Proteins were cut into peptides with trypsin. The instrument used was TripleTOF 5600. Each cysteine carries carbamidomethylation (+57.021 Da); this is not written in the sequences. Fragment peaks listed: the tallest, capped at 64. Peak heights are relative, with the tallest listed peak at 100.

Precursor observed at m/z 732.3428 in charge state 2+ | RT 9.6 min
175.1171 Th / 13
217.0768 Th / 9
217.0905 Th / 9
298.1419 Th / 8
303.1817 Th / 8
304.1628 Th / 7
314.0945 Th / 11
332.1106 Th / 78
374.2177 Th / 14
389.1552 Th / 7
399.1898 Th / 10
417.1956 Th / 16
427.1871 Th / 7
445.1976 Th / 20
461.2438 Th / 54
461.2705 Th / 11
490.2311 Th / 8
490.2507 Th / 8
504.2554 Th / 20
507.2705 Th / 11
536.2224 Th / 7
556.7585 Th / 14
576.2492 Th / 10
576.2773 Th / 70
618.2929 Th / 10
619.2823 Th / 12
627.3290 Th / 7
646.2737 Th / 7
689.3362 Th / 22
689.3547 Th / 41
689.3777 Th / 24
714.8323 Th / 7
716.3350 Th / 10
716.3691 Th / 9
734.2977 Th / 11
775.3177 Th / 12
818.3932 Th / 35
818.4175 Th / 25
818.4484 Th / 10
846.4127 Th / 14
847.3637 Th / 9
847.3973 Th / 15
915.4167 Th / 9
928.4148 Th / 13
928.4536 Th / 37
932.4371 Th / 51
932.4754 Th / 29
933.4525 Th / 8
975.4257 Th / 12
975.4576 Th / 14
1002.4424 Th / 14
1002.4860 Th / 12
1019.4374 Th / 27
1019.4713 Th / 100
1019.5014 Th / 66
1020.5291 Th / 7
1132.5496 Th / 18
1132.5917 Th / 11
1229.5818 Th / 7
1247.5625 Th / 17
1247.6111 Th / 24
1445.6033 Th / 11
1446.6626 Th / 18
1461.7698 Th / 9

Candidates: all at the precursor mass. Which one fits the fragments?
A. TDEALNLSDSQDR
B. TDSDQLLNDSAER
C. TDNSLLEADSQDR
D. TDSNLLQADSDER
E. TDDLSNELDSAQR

Candidate E.

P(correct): 99%
Peak annotations: {"175.1171": "y1", "303.1817": "y2", "374.2177": "y3", "461.2438": "y4", "576.2773": "y5", "689.3547": "y6", "818.3932": "y7", "932.4371": "y8", "1019.4713": "y9", "1132.5496": "y10", "1247.5625": "y11", "332.1106": "b3", "445.1976": "b4", "646.2737": "b6", "775.3177": "b7", "915.4167": "y8-NH3", "1002.4424": "y9-NH3", "1229.5818": "y11-H2O", "314.0945": "b3-H2O", "427.1871": "b4-H2O", "417.1956": "a4"}